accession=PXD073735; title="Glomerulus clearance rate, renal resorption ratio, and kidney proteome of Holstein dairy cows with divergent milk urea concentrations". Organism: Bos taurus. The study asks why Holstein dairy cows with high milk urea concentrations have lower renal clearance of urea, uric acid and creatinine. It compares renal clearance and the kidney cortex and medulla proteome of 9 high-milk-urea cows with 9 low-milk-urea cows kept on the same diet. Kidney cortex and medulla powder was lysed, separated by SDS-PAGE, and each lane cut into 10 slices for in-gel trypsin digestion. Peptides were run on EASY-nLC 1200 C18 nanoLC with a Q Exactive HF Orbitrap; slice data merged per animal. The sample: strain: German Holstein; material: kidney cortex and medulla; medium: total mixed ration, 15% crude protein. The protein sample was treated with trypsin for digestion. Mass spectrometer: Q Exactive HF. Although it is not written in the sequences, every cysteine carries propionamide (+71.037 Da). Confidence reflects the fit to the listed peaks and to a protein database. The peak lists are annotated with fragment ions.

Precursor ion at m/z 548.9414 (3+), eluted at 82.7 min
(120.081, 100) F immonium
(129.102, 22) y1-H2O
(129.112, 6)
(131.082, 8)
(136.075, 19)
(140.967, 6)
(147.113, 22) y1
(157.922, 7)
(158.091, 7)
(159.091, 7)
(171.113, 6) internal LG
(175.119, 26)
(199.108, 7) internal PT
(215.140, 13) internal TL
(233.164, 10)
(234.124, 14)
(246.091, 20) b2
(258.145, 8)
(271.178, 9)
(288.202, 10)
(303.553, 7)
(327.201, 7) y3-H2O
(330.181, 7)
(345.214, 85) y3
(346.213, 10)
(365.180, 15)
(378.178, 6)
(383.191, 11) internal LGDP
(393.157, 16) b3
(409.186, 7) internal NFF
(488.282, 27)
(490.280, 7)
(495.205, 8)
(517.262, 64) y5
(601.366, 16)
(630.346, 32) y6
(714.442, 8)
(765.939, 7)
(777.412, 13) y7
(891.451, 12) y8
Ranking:
* MNFFTLNFLGDPTK | very high, 99%
Modifications: none
Monoisotopic mass: 1643.8018 Da
Mass error: +0.4 ppm
Cleavages seen: 8 of 13
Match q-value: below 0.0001
Precursor neutral mass: 1643.802 Da
Order not shown by the fragments: M1-N2, F4-L6, G10-D11, P12-T13